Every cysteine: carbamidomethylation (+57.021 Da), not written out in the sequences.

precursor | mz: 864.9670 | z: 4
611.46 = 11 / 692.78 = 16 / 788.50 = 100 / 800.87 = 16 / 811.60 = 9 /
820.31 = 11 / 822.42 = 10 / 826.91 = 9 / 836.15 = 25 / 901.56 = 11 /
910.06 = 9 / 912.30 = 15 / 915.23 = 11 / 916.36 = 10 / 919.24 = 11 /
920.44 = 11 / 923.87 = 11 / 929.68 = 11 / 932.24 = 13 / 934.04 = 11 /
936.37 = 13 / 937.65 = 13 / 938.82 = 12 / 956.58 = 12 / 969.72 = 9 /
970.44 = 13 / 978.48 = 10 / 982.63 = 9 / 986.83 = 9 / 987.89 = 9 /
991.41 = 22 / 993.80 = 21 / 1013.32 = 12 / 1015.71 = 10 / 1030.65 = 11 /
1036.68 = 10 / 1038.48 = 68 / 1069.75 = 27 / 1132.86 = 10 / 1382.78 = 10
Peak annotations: 1038.48: y_19++, 611.46: b_5, 929.68: b_17++, 1382.78: b_12, 1015.71: b_19++, 811.60: b_15++
Best candidate: DLIRIPLDLDAFPAAHVN(+0.98)GCVLYNKGKIVYA
Probability: 40%
Competing matches: DLIRIPLDLDAFPAAHVNGCVLYN(+0.98)KGKIVYA (prob. 5%)
The fragments leave the site open.
Measured neutral mass: 3455.839 Da

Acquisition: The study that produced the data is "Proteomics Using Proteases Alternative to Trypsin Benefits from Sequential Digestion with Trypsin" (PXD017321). Species: Schizosaccharomyces pombe OY26. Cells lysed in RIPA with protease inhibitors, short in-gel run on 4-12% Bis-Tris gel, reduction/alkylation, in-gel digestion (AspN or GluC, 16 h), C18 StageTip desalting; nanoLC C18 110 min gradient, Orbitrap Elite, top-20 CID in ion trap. Protein digestion was performed with Asp-N. How were the spectra acquired? On LTQ Orbitrap Elite, using CID. The fragment scans are low resolution (about ±0.5 m/z).